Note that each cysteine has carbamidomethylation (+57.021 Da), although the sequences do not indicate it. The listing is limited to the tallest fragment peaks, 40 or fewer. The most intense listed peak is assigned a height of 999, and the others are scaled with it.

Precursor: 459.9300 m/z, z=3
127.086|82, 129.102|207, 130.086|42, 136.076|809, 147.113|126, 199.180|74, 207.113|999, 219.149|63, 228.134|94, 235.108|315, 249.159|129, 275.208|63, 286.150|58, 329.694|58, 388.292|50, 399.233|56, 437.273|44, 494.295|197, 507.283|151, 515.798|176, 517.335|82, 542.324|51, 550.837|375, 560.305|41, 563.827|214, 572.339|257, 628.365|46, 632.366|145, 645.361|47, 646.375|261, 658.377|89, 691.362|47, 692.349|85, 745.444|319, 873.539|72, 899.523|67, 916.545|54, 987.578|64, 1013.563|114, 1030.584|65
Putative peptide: AYINK(+43.01)VEELKK
Estimated confidence: likely, 70%
Other candidates: (+43.01)-AYINKVEELKK (long shot, 10%)
Precursor neutral mass: 1376.768 Da
Identified fragments (top candidate):
y1-H2O 129.10
y1-NH3 130.09
imm. Y 136.08
y1 147.11
a2 207.11
internal IN 228.13
b2 235.11
y2 275.21
internal NK(+43.01) 286.15
y3 388.29
internal INK(+43.01) 399.23
y8-NH3^2 507.28
y8^2 515.80
y4 517.34
y9-NH3^2 563.83
y9^2 572.34
y5-H2O 628.37
y10-NH3^2 645.36
y5 646.38
y6 745.44
y7-NH3 899.52
y7 916.55
y8-NH3 1013.56
y8 1030.58

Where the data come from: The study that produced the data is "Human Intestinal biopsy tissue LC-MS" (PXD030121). Sample source (organism): Homo sapiens. Sample conditions: material: colon biopsy tissue; clinical group: severe ulcerative colitis; treatment: none (no infliximab history). Cleavage enzyme: trypsin. Acquisition: HCD on Orbitrap Exploris 480.